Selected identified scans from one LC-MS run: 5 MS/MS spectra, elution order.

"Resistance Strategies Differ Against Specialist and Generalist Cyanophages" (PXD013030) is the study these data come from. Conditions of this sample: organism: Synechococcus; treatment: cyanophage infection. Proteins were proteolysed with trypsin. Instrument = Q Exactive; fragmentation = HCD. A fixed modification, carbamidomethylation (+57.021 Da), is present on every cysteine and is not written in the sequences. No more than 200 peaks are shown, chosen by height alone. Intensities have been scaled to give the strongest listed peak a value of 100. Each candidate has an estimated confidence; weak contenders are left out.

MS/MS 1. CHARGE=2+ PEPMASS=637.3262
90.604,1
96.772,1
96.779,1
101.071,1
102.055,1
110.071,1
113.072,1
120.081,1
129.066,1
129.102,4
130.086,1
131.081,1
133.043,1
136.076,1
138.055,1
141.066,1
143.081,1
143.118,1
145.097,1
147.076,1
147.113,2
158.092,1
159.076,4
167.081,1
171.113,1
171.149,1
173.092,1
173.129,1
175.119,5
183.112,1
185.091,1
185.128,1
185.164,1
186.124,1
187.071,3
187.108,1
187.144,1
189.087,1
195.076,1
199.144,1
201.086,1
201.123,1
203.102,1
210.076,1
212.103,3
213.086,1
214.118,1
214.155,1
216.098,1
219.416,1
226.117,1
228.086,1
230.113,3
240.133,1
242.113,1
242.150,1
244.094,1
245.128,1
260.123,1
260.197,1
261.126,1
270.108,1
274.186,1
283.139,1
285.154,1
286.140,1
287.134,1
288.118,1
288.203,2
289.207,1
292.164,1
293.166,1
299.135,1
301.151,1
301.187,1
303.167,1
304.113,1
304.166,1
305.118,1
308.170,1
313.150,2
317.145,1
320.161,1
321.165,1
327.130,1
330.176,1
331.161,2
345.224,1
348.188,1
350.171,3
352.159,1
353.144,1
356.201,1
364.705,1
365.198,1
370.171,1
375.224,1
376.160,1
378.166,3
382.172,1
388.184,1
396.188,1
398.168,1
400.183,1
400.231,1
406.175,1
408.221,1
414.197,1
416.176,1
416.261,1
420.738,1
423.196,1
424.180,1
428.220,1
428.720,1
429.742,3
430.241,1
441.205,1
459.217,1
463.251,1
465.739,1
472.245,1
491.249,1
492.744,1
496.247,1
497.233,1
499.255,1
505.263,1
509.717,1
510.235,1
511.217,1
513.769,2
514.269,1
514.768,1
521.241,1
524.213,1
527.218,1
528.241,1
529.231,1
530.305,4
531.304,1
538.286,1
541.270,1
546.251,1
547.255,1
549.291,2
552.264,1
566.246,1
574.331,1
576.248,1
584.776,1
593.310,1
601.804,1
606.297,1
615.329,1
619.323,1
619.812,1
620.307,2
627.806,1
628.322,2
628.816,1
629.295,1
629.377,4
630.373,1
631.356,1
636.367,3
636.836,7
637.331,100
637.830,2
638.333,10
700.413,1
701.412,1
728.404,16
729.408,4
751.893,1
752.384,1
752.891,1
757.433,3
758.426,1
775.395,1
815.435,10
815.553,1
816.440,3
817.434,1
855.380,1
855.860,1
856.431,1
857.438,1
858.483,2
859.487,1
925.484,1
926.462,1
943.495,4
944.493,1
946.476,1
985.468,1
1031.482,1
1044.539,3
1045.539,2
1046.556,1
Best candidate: ASATQSPGGTGALR (0.99)
Peaks accounted for:
101.071  imm(Q)
129.066  internal-GA
131.081  a2
141.066  b2-H2O
145.097  internal-AT-CO
158.092  y1-NH3
159.076  b2
167.081  internal-SP-H2O
173.092  internal-AT
175.119  y1
185.091  internal-SP
185.128  internal-AL
212.103  b3-H2O
216.098  internal-QS
230.113  b3
242.113  internal-SPG
242.150  internal-GAL
260.123  internal-SAT
283.139  internal-ATQ-H2O
287.134  internal-GTGA
288.203  y2
289.207  y2 M+1
299.135  internal-SPGG
301.151  internal-ATQ
303.167  a4
313.150  b4-H2O
317.145  internal-TQS
331.161  b4
364.705  y8(2+)
370.171  internal-QSPG
388.184  internal-SATQ
408.221  y9(2+)
414.197  internal-TQSP
416.261  y4
441.205  b5-H2O
459.217  b5
513.769  y11-H2O(2+)
514.269  y11-H2O(2+) M+1
514.768  y11-H2O(2+) M+2
528.241  b6-H2O
546.251  b6
547.255  b6 M+1
549.291  y12-H2O(2+)
574.331  y6
601.804  y13(2+)
628.322  p-H2O(2+)
631.356  y7
637.331  p(2+)
637.830  p(2+) M+1
728.404  y8
729.408  y8 M+1
815.435  y9
816.440  y9 M+1
925.484  y10-H2O
926.462  y10-NH3
943.495  y10
944.493  y10 M+1
1044.539  y11
1045.539  y11 M+1

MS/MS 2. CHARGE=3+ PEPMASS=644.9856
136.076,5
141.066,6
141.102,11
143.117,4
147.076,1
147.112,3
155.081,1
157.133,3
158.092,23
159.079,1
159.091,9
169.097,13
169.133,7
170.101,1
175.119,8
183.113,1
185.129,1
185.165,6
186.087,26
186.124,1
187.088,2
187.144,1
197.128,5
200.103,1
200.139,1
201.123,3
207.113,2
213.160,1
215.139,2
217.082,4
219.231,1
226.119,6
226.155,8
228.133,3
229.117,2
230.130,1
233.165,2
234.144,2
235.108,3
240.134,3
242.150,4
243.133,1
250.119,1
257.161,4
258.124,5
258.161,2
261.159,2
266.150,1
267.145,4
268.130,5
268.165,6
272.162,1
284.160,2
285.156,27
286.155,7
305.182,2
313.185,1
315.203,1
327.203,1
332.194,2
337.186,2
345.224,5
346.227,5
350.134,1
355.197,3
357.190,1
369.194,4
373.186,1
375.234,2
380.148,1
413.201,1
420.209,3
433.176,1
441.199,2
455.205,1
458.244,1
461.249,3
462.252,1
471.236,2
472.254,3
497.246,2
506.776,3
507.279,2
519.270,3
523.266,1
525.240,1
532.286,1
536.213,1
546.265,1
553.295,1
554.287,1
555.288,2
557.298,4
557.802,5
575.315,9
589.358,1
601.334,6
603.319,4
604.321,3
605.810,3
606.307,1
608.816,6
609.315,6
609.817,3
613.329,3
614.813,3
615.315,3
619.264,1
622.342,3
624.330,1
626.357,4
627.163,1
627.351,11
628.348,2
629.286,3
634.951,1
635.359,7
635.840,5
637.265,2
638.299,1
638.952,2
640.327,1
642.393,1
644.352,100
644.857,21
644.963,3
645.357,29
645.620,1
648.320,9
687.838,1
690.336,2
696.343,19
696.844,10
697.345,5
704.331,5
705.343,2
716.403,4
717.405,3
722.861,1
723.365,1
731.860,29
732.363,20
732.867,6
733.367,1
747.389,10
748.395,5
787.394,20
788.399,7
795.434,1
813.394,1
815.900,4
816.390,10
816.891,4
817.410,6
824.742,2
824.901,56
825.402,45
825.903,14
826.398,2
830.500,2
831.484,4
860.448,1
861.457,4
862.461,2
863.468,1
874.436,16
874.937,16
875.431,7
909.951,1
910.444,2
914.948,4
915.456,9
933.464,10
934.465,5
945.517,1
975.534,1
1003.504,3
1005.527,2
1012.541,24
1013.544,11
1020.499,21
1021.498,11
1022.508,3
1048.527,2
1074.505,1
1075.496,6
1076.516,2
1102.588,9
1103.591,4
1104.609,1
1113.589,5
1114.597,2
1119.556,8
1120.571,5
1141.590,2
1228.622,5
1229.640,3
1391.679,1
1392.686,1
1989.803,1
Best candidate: NAVWAYDTPKPDAESIR (0.99)
Peaks accounted for:
136.076  imm(Y)
158.092  a2
159.091  imm(W)
175.119  y1
183.113  internal-SI-H2O
186.087  b2
201.123  internal-SI
207.113  internal-AY-CO
217.082  internal-DT
226.155  internal-PK
230.130  internal-WA-CO
235.108  internal-AY
257.161  a3
258.124  internal-WA
258.161  internal-VW-CO
267.145  b3-H2O
268.130  b3-NH3
285.156  b3
286.155  internal-VW
327.203  internal-TPK
350.134  internal-AYD
357.190  internal-AVW
375.234  y3
380.148  internal-YDT
458.244  y8(2+)
471.236  b4
506.776  y9(2+)
507.279  y9(2+) M+1
525.240  b5-NH3
536.213  internal-WAYD
557.298  y10(2+)
557.802  y10(2+) M+1
575.315  y5
605.810  y11-H2O(2+)
606.307  y11-H2O(2+) M+1
614.813  y11(2+)
615.315  y11(2+) M+1
690.336  y6
696.343  y12(2+)
696.844  y12(2+) M+1
697.345  y12(2+) M+2
722.861  y13-H2O(2+)
723.365  y13-H2O(2+) M+1
731.860  y13(2+)
732.363  y13(2+) M+1
732.867  y13(2+) M+2
733.367  y13(2+) M+3
787.394  y7
788.399  y7 M+1
815.900  y14-H2O(2+)
816.390  y14-NH3(2+)
816.891  y14-NH3(2+) M+1
824.901  y14(2+)
825.402  y14(2+) M+1
825.903  y14(2+) M+2
826.398  y14(2+) M+3
874.436  y15(2+)
874.937  y15(2+) M+1
909.951  y16(2+)
910.444  y16(2+) M+1
1012.541  y9
1013.544  y9 M+1
1113.589  y10
1114.597  y10 M+1
1228.622  y11
1391.679  y12
1392.686  y12 M+1

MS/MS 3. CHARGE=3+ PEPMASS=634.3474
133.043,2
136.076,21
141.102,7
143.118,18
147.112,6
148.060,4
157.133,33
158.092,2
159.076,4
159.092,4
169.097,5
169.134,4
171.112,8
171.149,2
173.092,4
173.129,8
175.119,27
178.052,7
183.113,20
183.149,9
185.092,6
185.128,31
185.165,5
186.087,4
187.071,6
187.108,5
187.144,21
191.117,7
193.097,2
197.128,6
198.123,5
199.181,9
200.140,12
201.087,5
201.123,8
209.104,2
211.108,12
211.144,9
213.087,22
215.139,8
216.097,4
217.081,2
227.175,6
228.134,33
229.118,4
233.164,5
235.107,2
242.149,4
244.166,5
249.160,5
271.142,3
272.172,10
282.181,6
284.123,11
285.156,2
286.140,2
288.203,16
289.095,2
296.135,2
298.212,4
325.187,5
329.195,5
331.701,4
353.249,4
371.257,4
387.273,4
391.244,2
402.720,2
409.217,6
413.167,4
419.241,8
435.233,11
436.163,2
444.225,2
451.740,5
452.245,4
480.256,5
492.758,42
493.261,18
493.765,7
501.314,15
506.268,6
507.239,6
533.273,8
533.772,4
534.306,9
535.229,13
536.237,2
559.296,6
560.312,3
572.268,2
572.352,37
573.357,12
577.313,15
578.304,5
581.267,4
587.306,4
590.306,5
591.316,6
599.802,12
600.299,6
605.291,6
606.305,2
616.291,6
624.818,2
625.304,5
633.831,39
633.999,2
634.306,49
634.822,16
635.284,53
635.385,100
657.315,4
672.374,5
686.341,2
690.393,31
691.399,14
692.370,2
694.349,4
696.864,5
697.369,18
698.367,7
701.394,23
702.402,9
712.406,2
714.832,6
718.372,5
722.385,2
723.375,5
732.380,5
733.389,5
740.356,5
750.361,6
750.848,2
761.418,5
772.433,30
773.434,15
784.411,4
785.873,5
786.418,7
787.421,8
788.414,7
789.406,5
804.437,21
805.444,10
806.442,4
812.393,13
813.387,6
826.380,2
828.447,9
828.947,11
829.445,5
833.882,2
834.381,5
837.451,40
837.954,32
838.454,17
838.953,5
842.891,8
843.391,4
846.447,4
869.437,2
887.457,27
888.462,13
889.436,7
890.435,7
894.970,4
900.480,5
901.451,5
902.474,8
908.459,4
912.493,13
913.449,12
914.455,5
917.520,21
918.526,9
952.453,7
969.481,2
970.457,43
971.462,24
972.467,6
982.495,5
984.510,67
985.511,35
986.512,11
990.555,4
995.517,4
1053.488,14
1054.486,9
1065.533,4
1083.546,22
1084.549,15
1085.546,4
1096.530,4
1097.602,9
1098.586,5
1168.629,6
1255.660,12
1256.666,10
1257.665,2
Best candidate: INPLAHSALPDAEANVIR (0.99)
Peaks accounted for:
157.133  internal-LA-CO
158.092  y1-NH3
159.076  internal-SA
173.092  internal-AE-CO
175.119  y1
183.149  internal-PL-CO
185.092  internal-PD-CO
185.128  internal-LA
186.087  internal-AN
187.071  internal-DA
200.140  a2
201.087  internal-AE
209.104  internal-AH
211.108  b2-NH3
211.144  internal-PL
213.087  internal-PD
228.134  b2
282.181  internal-PLA
284.123  internal-PDA
285.156  internal-ANV
288.203  y2
296.135  internal-AHS
325.187  b3
387.273  y3
402.720  b8(2+)
409.217  internal-LAHS
413.167  internal-PDAE
419.241  internal-PLAH
492.758  y9(2+)
493.261  y9(2+) M+1
493.765  y9(2+) M+2
501.314  y4
506.268  internal-PLAHS
572.352  y5
573.357  y5 M+1
577.313  internal-PLAHSA
696.864  y13(2+)
701.394  y6
702.402  y6 M+1
723.375  y14-H2O(2+)
732.380  y14(2+)
772.433  y7
773.434  y7 M+1
786.418  b8-H2O
804.437  b8
805.444  b8 M+1
806.442  b8 M+2
828.447  y16-H2O(2+)
828.947  y16-H2O(2+) M+1
829.445  y16-H2O(2+) M+2
837.451  y16(2+)
837.954  y16(2+) M+1
838.454  y16(2+) M+2
838.953  y16(2+) M+3
887.457  y8
888.462  y8 M+1
917.520  b9
918.526  b9 M+1
984.510  y9
985.511  y9 M+1
986.512  y9 M+2
1097.602  y10
1168.629  y11
1255.660  y12
1256.666  y12 M+1
1257.665  y12 M+2

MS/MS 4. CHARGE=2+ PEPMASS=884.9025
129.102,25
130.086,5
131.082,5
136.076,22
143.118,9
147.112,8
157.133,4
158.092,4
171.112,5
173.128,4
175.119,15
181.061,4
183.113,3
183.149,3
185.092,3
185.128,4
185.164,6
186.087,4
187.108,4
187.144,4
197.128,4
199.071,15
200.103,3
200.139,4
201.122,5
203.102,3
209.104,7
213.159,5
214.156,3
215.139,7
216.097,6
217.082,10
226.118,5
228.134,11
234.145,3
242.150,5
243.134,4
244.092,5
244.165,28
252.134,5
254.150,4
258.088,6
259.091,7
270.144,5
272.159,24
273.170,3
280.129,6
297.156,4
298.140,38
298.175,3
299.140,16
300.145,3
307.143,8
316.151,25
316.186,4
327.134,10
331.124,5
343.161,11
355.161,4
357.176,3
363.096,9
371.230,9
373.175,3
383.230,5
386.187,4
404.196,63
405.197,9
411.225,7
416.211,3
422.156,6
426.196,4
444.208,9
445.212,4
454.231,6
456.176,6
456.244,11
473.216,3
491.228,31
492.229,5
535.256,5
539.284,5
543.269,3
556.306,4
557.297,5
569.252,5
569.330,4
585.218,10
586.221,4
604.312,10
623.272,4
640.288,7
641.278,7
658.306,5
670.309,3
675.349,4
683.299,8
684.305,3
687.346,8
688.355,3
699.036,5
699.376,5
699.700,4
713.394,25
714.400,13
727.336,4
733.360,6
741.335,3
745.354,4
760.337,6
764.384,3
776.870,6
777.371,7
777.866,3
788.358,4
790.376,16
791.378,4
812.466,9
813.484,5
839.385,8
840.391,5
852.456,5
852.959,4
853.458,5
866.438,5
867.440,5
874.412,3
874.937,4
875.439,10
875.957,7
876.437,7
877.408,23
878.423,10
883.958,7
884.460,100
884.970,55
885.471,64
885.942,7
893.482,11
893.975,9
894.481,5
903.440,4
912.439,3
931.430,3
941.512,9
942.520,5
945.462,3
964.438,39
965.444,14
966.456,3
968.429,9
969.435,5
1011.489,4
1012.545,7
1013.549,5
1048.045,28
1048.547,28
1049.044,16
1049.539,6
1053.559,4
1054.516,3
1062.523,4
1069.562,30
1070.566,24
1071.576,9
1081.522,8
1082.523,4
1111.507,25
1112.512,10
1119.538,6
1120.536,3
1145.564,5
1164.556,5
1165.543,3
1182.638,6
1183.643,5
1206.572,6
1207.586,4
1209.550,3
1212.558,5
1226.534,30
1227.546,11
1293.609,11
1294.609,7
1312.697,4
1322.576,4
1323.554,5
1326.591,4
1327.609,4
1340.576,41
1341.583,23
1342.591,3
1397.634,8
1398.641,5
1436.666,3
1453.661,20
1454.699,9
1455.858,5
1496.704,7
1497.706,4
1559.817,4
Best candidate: ESVLNDFSSGELSPCK (0.99)
Peaks accounted for:
129.102  y1-H2O
130.086  y1-NH3
147.112  y1
173.128  internal-LS-CO
183.113  internal-LS-H2O
185.092  internal-SP
185.164  internal-VL-CO
187.108  internal-SV
199.071  b2-H2O
200.139  internal-LN-CO
201.122  internal-LS
213.159  internal-VL
215.139  internal-EL-CO
217.082  b2
228.134  internal-LN
243.134  internal-EL
298.140  b3-H2O
298.175  internal-LSP
307.143  y2
316.151  b3
343.161  internal-LND
386.187  y3-H2O
404.196  y3
405.197  y3 M+1
411.225  b4-H2O
473.216  y4-H2O
491.228  y4
492.229  y4 M+1
604.312  y5
640.288  b6-H2O
641.278  b6-NH3
658.306  b6
727.336  y13(2+)
733.360  y6
776.870  y14(2+)
777.371  y14(2+) M+1
790.376  y7
791.378  y7 M+1
877.408  y8
964.438  y9
965.444  y9 M+1
1111.507  y10
1112.512  y10 M+1
1226.534  y11
1227.546  y11 M+1
1322.576  y12-H2O
1323.554  y12-NH3
1340.576  y12
1341.583  y12 M+1
1342.591  y12 M+2
1453.661  y13

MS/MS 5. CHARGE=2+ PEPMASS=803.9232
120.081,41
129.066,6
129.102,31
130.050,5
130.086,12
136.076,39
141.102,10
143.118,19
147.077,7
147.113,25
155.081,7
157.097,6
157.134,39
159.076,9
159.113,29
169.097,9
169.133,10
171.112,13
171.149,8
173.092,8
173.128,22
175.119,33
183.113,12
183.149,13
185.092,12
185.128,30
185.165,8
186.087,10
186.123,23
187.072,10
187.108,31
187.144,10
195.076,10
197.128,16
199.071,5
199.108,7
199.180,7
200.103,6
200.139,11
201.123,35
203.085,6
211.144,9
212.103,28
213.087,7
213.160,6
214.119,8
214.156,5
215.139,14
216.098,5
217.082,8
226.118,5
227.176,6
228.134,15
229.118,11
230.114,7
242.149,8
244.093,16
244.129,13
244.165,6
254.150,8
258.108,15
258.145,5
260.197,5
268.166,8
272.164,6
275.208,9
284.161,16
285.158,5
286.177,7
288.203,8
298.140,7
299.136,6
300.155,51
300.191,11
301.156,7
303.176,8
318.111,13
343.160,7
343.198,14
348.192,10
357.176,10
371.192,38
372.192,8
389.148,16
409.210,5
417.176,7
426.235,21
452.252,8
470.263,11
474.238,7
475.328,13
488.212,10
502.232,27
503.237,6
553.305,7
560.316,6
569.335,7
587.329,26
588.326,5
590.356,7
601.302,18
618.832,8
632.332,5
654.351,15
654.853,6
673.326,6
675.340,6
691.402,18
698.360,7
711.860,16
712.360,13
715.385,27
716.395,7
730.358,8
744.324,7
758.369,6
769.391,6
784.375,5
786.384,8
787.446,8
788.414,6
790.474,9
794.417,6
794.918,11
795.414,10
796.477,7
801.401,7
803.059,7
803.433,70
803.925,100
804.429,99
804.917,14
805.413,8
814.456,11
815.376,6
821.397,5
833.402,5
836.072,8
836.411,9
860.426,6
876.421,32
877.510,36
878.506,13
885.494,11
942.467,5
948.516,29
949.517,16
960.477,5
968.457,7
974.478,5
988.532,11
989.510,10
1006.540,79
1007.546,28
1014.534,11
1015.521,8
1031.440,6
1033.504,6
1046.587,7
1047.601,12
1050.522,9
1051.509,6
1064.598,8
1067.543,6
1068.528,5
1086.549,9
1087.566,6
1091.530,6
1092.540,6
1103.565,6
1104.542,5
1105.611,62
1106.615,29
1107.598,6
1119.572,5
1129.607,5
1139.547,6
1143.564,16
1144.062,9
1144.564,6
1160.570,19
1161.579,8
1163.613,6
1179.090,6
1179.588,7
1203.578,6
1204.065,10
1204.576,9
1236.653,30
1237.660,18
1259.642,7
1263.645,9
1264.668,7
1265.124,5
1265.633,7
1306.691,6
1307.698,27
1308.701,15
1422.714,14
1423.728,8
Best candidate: ALDAMVDTVTDSLKK (0.99)
Peaks accounted for:
129.102  y1-H2O
130.086  y1-NH3
147.113  y1
157.134  a2
185.128  b2
272.164  a3
275.208  y2
300.155  b3
301.156  b3 M+1
318.111  internal-DAM
343.198  a4
371.192  b4
372.192  b4 M+1
474.238  a5
475.328  y4
502.232  b5
503.237  b5 M+1
553.305  y10(2+)
590.356  y5
601.302  b6
618.832  y11(2+)
654.351  y12(2+)
654.853  y12(2+) M+1
691.402  y6
711.860  y13(2+)
712.360  y13(2+) M+1
790.474  y7
794.918  p-H2O(2+)
795.414  p-H2O(2+) M+1
803.925  p(2+)
804.429  p(2+) M+1
988.532  y9-H2O
989.510  y9-NH3
1006.540  y9
1007.546  y9 M+1
1105.611  y10
1106.615  y10 M+1
1236.653  y11
1237.660  y11 M+1
1307.698  y12
1308.701  y12 M+1
1422.714  y13
1423.728  y13 M+1